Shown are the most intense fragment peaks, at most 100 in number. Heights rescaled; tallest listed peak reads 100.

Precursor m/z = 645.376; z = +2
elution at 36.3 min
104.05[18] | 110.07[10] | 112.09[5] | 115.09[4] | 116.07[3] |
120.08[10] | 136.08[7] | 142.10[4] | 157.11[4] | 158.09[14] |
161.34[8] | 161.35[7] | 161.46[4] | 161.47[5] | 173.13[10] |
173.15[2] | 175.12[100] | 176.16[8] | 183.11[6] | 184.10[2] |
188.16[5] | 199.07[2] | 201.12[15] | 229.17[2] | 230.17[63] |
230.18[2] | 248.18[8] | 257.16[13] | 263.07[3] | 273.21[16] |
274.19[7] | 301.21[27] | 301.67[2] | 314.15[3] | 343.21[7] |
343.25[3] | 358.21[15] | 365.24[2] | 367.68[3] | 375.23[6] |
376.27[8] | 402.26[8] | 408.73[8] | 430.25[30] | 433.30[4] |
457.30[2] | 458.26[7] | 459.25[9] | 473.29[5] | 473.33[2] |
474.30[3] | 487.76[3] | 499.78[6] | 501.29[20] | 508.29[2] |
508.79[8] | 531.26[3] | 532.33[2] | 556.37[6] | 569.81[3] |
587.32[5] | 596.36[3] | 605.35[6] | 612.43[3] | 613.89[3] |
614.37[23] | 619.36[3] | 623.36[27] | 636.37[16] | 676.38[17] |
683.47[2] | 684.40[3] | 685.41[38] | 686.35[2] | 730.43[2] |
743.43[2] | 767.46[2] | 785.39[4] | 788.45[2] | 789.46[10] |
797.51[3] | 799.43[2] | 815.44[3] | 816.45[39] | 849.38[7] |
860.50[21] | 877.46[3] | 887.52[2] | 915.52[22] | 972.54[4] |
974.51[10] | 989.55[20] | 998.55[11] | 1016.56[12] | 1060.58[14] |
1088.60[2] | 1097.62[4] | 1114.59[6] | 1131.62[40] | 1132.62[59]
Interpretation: (+229.16)-AEAIAMVTVR (0.99)
Modifications: a TMT 6/10/11-plex tag on the N-terminus; Calculated monoisotopic mass: 1288.7376 Da; Backbone bonds with an ion: 9 of 9
Fragment assignments: 104.05 imm. M, 112.09 imm. R-NH3, 157.11 y1-H2O, 158.09 y1-NH3, 173.13 VT-CO internal, 175.12 y1, 183.11 VT-H2O internal, 201.12 VT internal, 230.17 cleaved tag, 257.16 y2-NH3, 273.21 a1, 274.19 y2, 301.21 b1, 358.21 y3-NH3, 375.23 y3, 402.26 a2, 430.25 b2, 473.29 a3, 474.30 y4, 501.29 b3, 596.36 b4-H2O, 605.35 y5, 614.37 b4, 636.37 precursor-H2O++, 676.38 y6, 685.41 b5, 788.45 a6, 789.46 y7, 816.45 b6, 860.50 y8, 887.52 a7, 915.52 b7, 989.55 y9, 998.55 b8-H2O, 1016.56 b8, 1097.62 b9-H2O

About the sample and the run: Material from Oceanidesulfovibrio marinus was analysed. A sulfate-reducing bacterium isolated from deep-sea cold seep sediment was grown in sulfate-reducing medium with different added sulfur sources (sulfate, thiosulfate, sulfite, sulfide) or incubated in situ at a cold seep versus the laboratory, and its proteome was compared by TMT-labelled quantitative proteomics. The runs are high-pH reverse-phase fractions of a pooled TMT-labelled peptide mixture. For digestion, trypsin was used. MS2 spectra: HCD, acquired on Q Exactive Plus.